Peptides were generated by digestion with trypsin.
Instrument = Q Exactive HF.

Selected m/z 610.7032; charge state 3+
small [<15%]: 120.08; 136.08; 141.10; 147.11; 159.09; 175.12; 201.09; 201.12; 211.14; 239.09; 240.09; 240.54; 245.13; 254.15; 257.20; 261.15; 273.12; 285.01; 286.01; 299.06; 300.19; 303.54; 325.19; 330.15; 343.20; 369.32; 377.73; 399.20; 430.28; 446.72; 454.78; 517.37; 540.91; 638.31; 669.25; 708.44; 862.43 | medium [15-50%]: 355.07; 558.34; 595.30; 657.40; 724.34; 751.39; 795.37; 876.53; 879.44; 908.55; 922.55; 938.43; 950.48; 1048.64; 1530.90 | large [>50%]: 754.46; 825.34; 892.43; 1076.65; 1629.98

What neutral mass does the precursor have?
Using (m/z − 1.00728) × 3, the mass is 1829.088 Da.

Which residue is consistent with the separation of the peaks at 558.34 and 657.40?
Taking the difference yields 99.06, in agreement with valine (V), residue mass 99.07.

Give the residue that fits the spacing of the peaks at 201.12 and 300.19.
Difference 99.07, in line with valine (V) (residue mass 99.07).

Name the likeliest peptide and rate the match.
SIVLRPLEPAPVQALAR [confident, 99%]

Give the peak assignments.
y15 = 1629.98, y7 = 754.46, b10 = 1076.65, b8 = 908.55, y5 = 558.34, y9 = 922.55, y14 = 1530.90, y6 = 657.40, b8^2 = 454.78, y1 = 175.12, b2 = 201.12, y7^2 = 377.73, internal PVQ = 325.19, b3 = 300.19, internal PL = 211.14

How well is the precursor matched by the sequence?
The m/z calculates to 610.7035, so the error is -0.5 ppm.

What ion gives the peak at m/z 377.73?
The identity of the m/z 377.73 peak is y7^2: the last 7 residues (PVQALAR), charge 2+.

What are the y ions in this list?
y1, y5, y6, y7, y9, y14 and y15.

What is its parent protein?
Elongation factor Tu, chloroplastic (CHLRE_17g737250v5, A8JCA8), residues 932 to 948.